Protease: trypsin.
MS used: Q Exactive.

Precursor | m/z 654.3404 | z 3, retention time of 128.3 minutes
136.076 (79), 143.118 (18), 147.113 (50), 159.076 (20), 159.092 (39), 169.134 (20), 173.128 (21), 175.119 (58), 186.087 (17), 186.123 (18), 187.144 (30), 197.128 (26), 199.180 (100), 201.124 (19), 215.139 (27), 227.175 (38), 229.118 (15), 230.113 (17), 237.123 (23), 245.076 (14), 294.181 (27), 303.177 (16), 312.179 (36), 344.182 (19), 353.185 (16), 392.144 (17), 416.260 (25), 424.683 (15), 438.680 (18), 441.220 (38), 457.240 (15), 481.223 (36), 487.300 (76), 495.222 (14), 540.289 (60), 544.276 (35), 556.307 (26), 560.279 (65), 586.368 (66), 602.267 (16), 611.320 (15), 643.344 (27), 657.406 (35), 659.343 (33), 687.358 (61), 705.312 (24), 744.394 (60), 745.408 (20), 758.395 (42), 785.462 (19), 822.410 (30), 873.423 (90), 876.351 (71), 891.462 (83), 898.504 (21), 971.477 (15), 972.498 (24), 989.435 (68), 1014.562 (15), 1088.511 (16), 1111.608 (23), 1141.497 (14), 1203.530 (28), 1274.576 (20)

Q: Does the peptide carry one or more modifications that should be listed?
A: No, none.

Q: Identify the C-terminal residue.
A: The residue is lysine (K).

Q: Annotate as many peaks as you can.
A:
199.180  a2
891.462  y7
136.076  Imm-Y
744.394  y6
147.113  y1
227.175  b2
544.276  y4
643.344  y5
294.181  y2
230.113  internal SAA
457.240  y3
971.477  b11

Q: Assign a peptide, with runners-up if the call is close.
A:
1. IISAASEGGANVFTVSYFK [confident]
Likely co-fragmented peptide: NAHSATTWSGQYVGGAEAR, 3+, precursor 654.97. Ions: y1 175.119, b2 186.087, y6 560.279, y7 659.343, y8 822.410, b11 1141.497